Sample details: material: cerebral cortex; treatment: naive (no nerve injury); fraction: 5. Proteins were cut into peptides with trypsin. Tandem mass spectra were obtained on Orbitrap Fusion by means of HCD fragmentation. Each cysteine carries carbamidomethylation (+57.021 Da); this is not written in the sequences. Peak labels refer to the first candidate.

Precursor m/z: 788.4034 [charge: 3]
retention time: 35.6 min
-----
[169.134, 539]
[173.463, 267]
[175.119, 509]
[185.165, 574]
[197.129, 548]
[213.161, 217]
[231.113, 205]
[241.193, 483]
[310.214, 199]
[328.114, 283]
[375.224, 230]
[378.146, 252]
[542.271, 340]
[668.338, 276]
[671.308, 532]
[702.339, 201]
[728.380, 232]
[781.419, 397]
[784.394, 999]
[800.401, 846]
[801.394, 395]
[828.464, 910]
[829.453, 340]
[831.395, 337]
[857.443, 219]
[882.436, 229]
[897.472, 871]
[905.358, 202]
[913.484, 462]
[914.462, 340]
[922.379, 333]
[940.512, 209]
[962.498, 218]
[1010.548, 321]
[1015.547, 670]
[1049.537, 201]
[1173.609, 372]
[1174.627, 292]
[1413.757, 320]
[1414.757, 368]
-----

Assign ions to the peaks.
  175.119 y1
  185.165 a2
  213.161 b2
  310.214 b3
  542.271 y4
  671.308 y5
  784.394 y6
  897.472 y7
  1010.548 y8
  1173.609 y9

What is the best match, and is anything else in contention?
VIPVLEDNYM[Oxidation]YLIIEEHTR [secure, 99%]

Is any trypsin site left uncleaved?
No site was missed.